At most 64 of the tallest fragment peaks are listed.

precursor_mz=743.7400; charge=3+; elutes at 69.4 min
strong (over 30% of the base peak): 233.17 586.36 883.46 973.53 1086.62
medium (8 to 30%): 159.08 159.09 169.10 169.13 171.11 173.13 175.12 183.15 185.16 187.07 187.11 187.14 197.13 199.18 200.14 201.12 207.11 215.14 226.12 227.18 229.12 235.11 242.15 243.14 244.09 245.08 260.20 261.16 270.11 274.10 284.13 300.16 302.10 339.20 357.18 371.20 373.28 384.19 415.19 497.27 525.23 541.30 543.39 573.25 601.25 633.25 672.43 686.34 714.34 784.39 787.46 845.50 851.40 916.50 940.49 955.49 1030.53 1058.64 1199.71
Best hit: LEQGIQDVFILGEDEGLILK, 0.99
Modifications: none
Error: +1.9 ppm
Share of listed intensity explained: 40%
Cleavages seen: 14 of 19
Observed mass: 2228.198 Da
Peak assignments:
- 260.20: y2
- 373.28: y3
- 187.14: y3^2
- 543.39: y5
- 672.43: y6
- 787.46: y7
- 916.50: y8
- 973.53: y9
- 1086.62: y10
- 1199.71: y11
- 243.14: b2
- 371.20: b3
- 541.30: b5
- 784.39: b7
- 883.46: b8
- 1030.53: b9
- 215.14: a2
- 300.16: int. LGE
- 302.10: int. GED
- 357.18: int. IQD
- 415.19: int. LGED

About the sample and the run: Coral skeleton with tissue was lysed in 5% SDS by brushing and tip sonication, then reduced (DTT), alkylated (CAA) and trypsin-digested on micro S-traps; label-free bottom-up LC-MS/MS on an Orbitrap Fusion Lumos. Sample details: organism: Meandrina meandrites; material: coral nubbin (tissue with skeleton). Protease used: trypsin. Instrument used: Orbitrap Fusion Lumos.